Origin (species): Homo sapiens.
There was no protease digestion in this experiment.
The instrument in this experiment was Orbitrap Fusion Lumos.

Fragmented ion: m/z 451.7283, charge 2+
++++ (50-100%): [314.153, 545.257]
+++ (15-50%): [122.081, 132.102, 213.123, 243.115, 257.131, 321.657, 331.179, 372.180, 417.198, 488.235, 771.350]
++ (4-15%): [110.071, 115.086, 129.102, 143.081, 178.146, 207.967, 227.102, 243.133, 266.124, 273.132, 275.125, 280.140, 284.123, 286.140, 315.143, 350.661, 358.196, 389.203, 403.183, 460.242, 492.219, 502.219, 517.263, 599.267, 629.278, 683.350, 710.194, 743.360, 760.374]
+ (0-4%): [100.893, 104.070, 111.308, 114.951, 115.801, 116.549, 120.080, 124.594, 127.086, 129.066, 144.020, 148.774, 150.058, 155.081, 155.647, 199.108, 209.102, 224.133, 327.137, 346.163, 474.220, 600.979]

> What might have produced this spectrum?
AAHHAGPEL
How sure: 0.99

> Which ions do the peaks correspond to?
y1 (132.102), y3 (358.196), y7 (760.374), b2 (143.081), b3 (280.140), b4 (417.198), b4^2 (209.102), b5 (488.235), b6 (545.257), b6^2 (273.132), b7^2 (321.657), b8 (771.350), y2-H2O (243.133), a2 (115.086), a4 (389.203), a5 (460.242), a6 (517.263), a8 (743.360), GP-CO internal (127.086), AG internal (129.066), GP internal (155.081), PE-CO internal (199.108), PE internal (227.102), HAG internal (266.124), HH internal (275.125), GPE internal (284.123), AHH internal (346.163), HHAG internal (403.183), immonium H (110.071)

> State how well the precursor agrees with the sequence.
Theoretical m/z 451.7276; mass error +1.6 ppm.

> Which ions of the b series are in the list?
b2, b3, b4, b5, b6, b7 and b8.